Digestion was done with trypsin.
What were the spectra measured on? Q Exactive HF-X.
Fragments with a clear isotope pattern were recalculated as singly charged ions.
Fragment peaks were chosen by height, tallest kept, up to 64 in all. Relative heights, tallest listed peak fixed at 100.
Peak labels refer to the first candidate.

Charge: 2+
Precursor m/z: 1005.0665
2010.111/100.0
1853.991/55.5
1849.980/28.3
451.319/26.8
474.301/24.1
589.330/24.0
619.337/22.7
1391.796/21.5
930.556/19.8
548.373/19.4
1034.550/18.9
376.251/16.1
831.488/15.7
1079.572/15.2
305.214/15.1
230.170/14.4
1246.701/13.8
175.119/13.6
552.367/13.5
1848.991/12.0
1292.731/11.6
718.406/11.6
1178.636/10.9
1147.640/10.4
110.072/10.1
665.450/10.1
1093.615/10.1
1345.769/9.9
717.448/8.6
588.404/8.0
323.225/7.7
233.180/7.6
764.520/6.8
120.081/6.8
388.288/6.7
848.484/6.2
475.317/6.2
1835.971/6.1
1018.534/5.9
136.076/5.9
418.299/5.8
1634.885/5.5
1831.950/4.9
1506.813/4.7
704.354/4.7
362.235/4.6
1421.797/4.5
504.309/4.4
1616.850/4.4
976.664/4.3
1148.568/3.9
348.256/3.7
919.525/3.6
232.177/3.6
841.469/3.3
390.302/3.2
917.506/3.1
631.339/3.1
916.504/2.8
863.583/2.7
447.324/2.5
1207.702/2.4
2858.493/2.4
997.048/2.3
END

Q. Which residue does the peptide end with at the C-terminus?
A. Arginine, written R.

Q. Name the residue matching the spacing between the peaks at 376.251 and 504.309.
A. A difference of 128.058 is observed; it matches glutamine (Q), residue mass 128.059.

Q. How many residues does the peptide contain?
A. The peptide is 15 residues long.

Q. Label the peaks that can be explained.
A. 175.119: y1 +R | 474.301: y4 +TVV | 589.330: y5 +D | 704.354: y6 +D | 916.504: y8 +LV | 1079.572: y9 +Y | 1178.636: y10 +V | 376.251: b1 +(tmtpro)-A | 504.309: b2 +Q | 619.337: b3 +D | 718.406: b4 +V | 831.488: b5 +L | 930.556: b6 +V | 1093.615: b7 +Y | 1616.850: y14-NH3 | 348.256: a1 | 136.076: Y immonium | 305.214: tag ion | 917.506: y8 M+1

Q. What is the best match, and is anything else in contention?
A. (tmtpro)-AQDVLVYLVDDTVVR
Chance of being right: 0.99
Next best: none in contention

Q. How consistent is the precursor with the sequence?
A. The error is +0.9 ppm relative to the theoretical m/z of 1005.0655.

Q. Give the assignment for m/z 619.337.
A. The ion b3 accounts for m/z 619.337: the first 3 residues (AQD), charge 1+.

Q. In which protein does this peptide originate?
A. FERM domain-containing protein 8 (FRMD8, A0A9F2RE80), residues 28 to 42.

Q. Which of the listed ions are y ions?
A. y1, y4, y5, y6, y8, y9 and y10.